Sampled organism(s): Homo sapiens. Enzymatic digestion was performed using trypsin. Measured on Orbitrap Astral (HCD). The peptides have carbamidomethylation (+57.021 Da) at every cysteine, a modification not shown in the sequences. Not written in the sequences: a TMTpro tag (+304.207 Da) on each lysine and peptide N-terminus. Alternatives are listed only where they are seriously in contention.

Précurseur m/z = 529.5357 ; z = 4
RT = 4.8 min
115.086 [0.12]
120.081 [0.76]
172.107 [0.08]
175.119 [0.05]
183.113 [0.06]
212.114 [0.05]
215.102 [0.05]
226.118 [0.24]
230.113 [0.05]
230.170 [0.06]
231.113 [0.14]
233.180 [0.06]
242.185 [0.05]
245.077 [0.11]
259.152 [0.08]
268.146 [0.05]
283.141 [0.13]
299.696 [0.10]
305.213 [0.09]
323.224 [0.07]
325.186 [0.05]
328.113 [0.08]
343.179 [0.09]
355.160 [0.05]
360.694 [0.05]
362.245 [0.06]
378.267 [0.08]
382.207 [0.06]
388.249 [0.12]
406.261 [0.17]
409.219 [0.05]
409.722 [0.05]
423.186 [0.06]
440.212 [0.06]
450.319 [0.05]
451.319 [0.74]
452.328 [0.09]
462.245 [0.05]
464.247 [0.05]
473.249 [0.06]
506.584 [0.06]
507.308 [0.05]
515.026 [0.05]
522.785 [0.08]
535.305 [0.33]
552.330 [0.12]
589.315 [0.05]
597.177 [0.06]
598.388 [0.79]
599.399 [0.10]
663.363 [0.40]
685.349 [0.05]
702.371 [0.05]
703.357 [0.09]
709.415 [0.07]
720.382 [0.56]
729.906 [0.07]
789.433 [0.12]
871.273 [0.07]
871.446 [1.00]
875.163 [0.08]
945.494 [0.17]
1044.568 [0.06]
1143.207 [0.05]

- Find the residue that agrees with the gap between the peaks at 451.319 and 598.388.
  A gap of 147.069 fits phenylalanine (F), residue mass 147.068.

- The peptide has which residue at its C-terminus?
  Lysine, K.

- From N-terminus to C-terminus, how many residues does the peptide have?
  Peptide length = 13 residues.

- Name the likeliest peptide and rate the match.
  TEQGPQVDETQFK (very high)

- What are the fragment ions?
  120.081: Imm-F; 215.102: int VD; 226.118: int PQ; 230.113: int TQ; 245.077: int DE; 283.141: int QGP; 299.696: y(2)++; 305.213: intact tag; 325.186: int PQV; 378.267: a(1)+; 382.207: int GPQV; 406.261: b(1)+; 440.212: int PQVD; 451.319: y(1)+; 507.308: a(2)+; 535.305: b(2)+; 598.388: y(2)+; 663.363: b(3)+; 702.371: b(4)-H2O+; 703.357: b(4)-NH3+; 709.415: y(3)-NH3+; 720.382: b(4)+; 945.494: b(6)+; 1044.568: b(7)+

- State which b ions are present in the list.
  b1, b2, b3, b4, b6 and b7.

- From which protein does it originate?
  Aldehyde dehydrogenase, mitochondrial (ALDH2, P05091), residues 356 to 368.

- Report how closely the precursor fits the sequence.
  We calculate m/z 529.5358, so the error is -0.2 ppm.